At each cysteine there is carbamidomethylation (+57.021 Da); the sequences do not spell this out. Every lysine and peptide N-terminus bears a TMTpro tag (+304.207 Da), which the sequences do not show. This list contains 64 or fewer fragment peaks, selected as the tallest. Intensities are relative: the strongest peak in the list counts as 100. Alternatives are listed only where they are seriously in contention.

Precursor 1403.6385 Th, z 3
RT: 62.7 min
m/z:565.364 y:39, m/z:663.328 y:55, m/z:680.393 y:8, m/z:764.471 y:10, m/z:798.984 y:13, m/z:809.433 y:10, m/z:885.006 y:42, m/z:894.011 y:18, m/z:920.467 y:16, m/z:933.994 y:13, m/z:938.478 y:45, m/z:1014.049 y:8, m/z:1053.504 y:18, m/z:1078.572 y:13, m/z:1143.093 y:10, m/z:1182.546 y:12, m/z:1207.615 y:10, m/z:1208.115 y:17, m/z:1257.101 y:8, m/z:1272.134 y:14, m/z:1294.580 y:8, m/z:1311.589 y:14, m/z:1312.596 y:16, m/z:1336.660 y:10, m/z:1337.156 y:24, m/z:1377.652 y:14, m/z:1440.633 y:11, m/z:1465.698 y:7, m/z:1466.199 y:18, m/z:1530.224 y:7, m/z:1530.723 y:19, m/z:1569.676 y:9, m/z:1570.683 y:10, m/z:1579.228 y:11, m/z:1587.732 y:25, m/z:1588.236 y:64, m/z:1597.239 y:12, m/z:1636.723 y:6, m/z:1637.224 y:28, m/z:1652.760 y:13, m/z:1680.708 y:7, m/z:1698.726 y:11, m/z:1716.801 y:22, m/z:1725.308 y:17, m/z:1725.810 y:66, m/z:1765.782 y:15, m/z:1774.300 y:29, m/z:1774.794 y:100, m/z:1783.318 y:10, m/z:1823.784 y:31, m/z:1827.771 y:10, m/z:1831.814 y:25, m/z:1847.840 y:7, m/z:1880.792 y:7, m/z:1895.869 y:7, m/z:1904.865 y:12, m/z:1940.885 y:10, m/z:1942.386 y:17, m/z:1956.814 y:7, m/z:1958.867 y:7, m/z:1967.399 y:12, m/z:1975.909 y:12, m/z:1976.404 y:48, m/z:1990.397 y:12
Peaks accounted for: 565.364 y2 +NK, 663.328 b3 +NED, 764.471 b5++ +KK, 933.994 b8++ +S[+79.9663]GD, 1636.723 b19++, 1765.782 b21++ +EE, 920.467 y5-NH3, 1680.708 y11-NH3, 798.984 b6-H3PO4++, 885.006 b8-H3PO4++, 1014.049 b10-H3PO4++, 1078.572 b11-H3PO4++, 1143.093 b12-H3PO4++, 1207.615 b13-H3PO4++, 1272.134 b14-H3PO4++, 1336.660 b15-H3PO4++, 1465.698 b17-H3PO4++, 1530.224 b18-H3PO4++, 1570.683 b18-NH3++, 1587.732 b19-H3PO4++, 1208.115 b13-H3PO4++ isotope, 1337.156 b15-H3PO4++ isotope, 1466.199 b17-H3PO4++ isotope, 1530.723 b18-H3PO4++ isotope, 1588.236 b19-H3PO4++ isotope
Potential peptides:
#1 NEDKKS[+79.9663]GDEEEEEEEEEEDEENNK (near certain)
Modified residues: phosphorylation on S6
Calculated mass: 4207.9072 Da
Share of listed intensity explained: 39%
Measured neutral mass: 4207.894 Da
Residues whose order the peaks leave open: N1-D3, S6-D8, E9-D19, N23-K24

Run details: Origin (species): Plasmodium falciparum 3D7. The sample: strain: 3D7; material: schizonts; treatment: compound 2 for 2 h then washout for 15 min; extract: phosphopeptides (SMOAC TiO2 and Fe-NTA), high pH reversed-phase fraction; tmt mix: PKG-GFP control, pkg T695A and pkg T695E lines (rapamycin treated), 3 biological x 2 technical replicates; fraction: 4. Digestion: trypsin. Precursors were fragmented using CID; instrument: Orbitrap Eclipse.